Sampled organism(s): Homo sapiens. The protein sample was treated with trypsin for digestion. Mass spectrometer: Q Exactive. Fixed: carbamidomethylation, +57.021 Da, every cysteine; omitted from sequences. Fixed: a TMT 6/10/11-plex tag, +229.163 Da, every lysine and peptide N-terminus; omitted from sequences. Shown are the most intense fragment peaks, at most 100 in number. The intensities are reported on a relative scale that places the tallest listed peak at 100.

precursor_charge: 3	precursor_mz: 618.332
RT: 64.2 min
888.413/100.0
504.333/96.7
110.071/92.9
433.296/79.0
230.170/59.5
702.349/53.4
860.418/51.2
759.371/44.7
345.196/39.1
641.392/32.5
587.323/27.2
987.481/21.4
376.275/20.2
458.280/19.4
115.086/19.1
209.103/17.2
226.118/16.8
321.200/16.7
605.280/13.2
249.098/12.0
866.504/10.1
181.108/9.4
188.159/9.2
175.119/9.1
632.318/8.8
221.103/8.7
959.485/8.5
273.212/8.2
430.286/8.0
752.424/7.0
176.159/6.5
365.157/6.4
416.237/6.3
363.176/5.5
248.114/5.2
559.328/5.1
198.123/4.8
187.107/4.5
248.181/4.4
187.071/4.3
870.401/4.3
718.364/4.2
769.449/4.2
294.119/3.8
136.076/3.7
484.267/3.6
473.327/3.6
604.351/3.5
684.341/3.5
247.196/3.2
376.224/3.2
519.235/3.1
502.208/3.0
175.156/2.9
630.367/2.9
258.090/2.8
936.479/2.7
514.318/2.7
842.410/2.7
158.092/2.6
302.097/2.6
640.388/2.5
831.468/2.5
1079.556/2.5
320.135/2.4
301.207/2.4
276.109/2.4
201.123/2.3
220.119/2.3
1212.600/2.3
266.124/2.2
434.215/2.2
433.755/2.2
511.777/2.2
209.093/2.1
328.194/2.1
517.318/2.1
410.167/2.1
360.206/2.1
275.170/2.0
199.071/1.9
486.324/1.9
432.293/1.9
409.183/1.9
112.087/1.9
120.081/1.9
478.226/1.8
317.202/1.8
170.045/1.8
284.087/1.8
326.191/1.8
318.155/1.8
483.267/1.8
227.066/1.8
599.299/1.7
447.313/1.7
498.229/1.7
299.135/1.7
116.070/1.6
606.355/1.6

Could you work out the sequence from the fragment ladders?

The precursor ion (m/z 618.332, charge 3+) has a neutral mass of 1851.974 Da.

Stepping through the y ions from the C-terminus, beginning from water plus a proton (19.018):
y1 376.275: +357.257 = K(+229.16)
y2 433.296: +57.021 = G
y3 504.333: +71.037 = A
y4 641.392: +137.059 = H
y5 769.449: +128.057 = Q
y6 866.504: +97.055 = P
Difference between MH+ and the last y ion: 986.48 = an unassigned stretch

b ladder as read from the N-terminus, with a proton (1.007) as the base:
b1 345.196: +344.189 = D with the terminal +229.16
b2 458.280: +113.084 = L/I
b3 587.323: +129.043 = E
b4 702.349: +115.026 = D
b5 759.371: +57.022 = G
b6 888.413: +129.042 = E
b7 987.481: +99.068 = V
b9 1212.600: +225.119 = a gap consistent with P + Q

The peptide DLEDGEVPQHAGK is the match, with a theoretical mass of 1851.973 Da. These steps cannot tell L from I.

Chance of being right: 0.99
Fragment annotation: 110.071 [H immonium] | 181.108 [int. HA-CO] | 187.071 [int. GE] | 198.123 [int. PQ-CO] | 209.103 [int. HA] | 226.118 [int. PQ] | 230.170 [whole tag] | 266.124 [int. QH] | 284.087 [int. EDG-H2O] | 302.097 [int. EDG] | 317.202 [a1] | 321.200 [y4 2+] | 345.196 [b1] | 363.176 [int. PQH] | 376.275 [y1] | 430.286 [a2] | 433.296 [y2] | 433.755 [y6 2+] | 434.215 [int. PQHA] | 458.280 [b2] | 486.324 [y3-H2O] | 504.333 [y3] | 559.328 [a3] | 587.323 [b3] | 641.392 [y4] | 684.341 [b4-H2O] | 702.349 [b4] | 752.424 [y5-NH3] | 759.371 [b5] | 769.449 [y5] | 860.418 [a6] | 866.504 [y6] | 870.401 [b6-H2O] | 888.413 [b6] | 959.485 [a7] | 987.481 [b7] | 1212.600 [b9]
Looks chimeric with: MEDIPCSR (2+), giving 175.119 [y1] | 519.235 [y4] | 605.280 [b3] | 632.318 [y5] | 718.364 [b4]